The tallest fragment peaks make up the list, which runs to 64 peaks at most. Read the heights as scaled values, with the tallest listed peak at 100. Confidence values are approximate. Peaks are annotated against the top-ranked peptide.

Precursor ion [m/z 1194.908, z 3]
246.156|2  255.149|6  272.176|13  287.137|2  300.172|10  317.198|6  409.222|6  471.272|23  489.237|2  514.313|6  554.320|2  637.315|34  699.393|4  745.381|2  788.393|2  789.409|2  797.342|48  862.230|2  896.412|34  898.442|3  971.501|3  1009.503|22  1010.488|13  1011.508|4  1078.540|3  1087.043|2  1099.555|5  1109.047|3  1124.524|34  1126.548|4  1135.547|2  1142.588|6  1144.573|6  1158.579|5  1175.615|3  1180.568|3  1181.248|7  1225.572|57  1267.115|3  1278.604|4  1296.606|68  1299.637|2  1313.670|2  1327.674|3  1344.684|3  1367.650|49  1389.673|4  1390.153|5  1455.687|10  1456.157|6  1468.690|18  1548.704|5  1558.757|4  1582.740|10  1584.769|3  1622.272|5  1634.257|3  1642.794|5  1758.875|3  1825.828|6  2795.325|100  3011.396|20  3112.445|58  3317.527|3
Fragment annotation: 246.156 (y2), 272.176 (a2), 287.137 (internal-ANT), 300.172 (b2), 409.222 (y3), 471.272 (b3), 637.315 (y5), 788.393 (b6), 797.342 (y6), 896.412 (y7), 1009.503 (y8), 1124.524 (y9), 1135.547 (b21-NH3(2+)), 1142.588 (b9), 1225.572 (y10), 1278.604 (y11-H2O), 1296.606 (y11), 1367.650 (y12), 1455.687 (y27(2+)), 1468.690 (y13), 1582.740 (y14), 1758.875 (b14), 2795.325 (y26), 3011.396 (y28), 3112.445 (y29)
Ranking: {"WLK[Carbamyl]TTDPTRPVQYEGGGANTAATDIVC[Carbamidomethyl]PMYAR": "90%"}
Theoretical neutral mass: 3581.7031 Da | Backbone bonds with an ion: 19 of 31 | Measured neutral mass: 3581.702 Da | Order not shown by the fragments: W1-L2, P7-R9, P10-E14, G15-A18, P28-M29, A31-R32

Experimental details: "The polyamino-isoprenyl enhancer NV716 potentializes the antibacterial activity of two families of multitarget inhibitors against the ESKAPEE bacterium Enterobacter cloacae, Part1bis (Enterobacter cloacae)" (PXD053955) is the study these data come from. This sample is of Enterobacter cloacae origin. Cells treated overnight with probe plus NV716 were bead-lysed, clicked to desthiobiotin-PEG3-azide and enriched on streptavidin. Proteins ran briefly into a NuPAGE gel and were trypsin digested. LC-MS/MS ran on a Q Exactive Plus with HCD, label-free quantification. Cleaved with trypsin. MS/MS acquired on Q Exactive Plus. Processing: isotope clusters collapsed and converted to charge 1; other peaks left as measured.